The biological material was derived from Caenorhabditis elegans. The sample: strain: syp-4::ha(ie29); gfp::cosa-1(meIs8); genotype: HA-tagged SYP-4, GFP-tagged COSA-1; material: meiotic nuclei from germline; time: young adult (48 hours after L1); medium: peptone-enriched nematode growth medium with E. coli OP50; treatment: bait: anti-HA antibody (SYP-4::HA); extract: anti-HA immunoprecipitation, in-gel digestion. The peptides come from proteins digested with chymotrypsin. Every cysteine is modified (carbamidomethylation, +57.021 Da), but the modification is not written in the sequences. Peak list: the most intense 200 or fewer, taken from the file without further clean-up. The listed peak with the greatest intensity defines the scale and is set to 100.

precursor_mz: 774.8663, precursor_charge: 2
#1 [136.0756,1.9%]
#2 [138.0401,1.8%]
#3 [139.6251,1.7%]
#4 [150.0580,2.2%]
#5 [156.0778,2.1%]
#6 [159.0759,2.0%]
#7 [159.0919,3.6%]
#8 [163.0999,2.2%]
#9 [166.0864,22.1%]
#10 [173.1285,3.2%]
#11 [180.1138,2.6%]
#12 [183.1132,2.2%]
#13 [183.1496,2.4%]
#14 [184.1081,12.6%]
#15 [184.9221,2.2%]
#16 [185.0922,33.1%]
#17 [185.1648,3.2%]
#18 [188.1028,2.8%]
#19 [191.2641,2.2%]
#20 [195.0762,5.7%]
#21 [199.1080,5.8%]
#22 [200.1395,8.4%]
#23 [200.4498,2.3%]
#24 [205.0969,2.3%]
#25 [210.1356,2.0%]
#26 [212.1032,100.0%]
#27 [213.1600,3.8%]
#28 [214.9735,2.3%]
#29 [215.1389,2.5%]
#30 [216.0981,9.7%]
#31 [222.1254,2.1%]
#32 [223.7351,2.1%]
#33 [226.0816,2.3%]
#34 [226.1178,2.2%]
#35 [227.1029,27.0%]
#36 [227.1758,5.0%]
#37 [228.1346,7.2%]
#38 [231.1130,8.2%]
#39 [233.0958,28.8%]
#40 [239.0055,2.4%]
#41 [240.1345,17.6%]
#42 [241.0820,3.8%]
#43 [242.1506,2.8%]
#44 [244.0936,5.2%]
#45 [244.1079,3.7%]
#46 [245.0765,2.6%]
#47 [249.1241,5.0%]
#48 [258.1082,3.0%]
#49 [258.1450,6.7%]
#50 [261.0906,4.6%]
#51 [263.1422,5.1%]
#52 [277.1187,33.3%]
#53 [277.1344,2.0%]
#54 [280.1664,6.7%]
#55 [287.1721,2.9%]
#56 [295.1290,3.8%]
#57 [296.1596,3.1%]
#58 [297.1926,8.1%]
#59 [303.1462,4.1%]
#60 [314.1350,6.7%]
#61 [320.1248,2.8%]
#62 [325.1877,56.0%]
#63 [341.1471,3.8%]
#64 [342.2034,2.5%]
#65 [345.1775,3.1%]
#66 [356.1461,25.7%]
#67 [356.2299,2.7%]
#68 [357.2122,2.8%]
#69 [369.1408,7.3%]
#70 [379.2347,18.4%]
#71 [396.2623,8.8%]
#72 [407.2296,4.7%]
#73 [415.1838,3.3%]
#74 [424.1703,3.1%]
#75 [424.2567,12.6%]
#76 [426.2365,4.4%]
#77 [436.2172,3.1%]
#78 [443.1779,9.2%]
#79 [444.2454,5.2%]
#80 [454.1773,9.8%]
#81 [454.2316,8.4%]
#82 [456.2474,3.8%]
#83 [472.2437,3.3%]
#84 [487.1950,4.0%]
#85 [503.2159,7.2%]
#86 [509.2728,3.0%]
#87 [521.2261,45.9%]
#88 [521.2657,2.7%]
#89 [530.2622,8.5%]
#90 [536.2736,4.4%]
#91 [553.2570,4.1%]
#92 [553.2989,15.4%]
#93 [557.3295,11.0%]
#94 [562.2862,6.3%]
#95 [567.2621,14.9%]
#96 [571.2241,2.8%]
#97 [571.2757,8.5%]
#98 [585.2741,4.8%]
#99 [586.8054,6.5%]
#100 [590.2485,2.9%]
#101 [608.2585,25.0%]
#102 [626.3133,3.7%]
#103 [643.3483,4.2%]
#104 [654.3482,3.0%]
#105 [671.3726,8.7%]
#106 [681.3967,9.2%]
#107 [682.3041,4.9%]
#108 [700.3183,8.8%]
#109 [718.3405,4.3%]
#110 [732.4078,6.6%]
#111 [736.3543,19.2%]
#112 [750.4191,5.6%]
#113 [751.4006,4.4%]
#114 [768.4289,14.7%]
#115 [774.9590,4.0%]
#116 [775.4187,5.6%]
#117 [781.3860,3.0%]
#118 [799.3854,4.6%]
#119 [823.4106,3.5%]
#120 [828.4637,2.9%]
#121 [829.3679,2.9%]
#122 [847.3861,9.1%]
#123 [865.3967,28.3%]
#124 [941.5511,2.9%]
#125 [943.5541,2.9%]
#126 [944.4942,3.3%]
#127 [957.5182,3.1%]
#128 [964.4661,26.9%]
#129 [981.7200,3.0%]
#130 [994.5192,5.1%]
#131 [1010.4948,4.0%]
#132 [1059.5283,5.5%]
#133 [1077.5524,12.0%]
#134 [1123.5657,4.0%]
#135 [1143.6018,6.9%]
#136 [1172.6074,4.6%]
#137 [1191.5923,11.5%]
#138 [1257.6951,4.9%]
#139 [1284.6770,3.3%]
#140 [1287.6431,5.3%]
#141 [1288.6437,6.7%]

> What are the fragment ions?
166.0864,y1
295.1290,y2
424.1703,y3
521.2261,y4
608.2585,y5
736.3543,y6
865.3967,y7
964.4661,y8
1077.5524,y9
1191.5923,y10
1288.6437,y11
261.0906,b2
585.2741,b5
277.1187,y2-H2O
503.2159,y4-H2O
590.2485,y5-H2O
718.3405,y6-H2O
847.3861,y7-H2O
1059.5283,y9-H2O
454.1773,b4-H2O
567.2621,b5-H2O
1010.4948,b9-H2O
233.0958,a2
314.1350,SPE internal
325.1877,PNL internal
342.2034,LVE internal
345.1775,EKS internal
356.1461,PEE internal
357.2122,VEK internal
424.2567,PNLV internal
443.1779,SPEE internal
444.2454,VEKS internal
456.2474,NLVE internal
553.2989,PNLVE internal
681.3967,PNLVEK internal

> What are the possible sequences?
EMPNLVEKSPEEF
Probability correct: 99%
Could also be: none in contention

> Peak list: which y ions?
y1, y2, y3, y4, y5, y6, y7, y8, y9, y10 and y11.